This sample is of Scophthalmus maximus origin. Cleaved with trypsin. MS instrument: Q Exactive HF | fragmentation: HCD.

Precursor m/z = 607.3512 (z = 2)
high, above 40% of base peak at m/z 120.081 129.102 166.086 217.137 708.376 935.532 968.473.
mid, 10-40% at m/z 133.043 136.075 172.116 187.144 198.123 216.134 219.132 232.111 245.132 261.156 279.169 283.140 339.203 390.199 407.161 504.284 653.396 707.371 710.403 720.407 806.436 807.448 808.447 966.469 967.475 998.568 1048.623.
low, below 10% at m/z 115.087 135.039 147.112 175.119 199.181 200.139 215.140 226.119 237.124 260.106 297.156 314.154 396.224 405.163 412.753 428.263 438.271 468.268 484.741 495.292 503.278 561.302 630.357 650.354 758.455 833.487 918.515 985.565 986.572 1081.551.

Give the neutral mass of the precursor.
Evaluating 2 × (m/z − 1.00728) gives 1212.688 Da.

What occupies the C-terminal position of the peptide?
Phenylalanine, i.e. F.

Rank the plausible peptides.
1) SKPLQVGPQLF 98%

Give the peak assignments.
120.081 [imm(F)] | 166.086 [y1] | 198.123 [b2-H2O] | 216.134 [b2] | 279.169 [y2] | 283.140 [internal GPQ] | 339.203 [internal PLQ] | 390.199 [y3-NH3] | 396.224 [internal GPQL] | 438.271 [internal PLQV] | 468.268 [b9^2+] | 495.292 [internal PLQVG] | 504.284 [y4] | 561.302 [y5] | 653.396 [b6] | 918.515 [b9-NH3] | 935.532 [b9] | 998.568 [y9] | 1048.623 [b10]

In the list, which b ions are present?
b2, b6, b9 and b10.

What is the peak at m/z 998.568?
The ion y9 accounts for m/z 998.568: the last 9 residues (PLQVGPQLF), charge 1+.

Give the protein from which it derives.
Amine oxidase (F2P81_014458, A0A6A4SJ03), residues 1555 to 1565; it is shared, with other genes numbering 1.

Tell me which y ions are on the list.
y1, y2, y4, y5 and y9.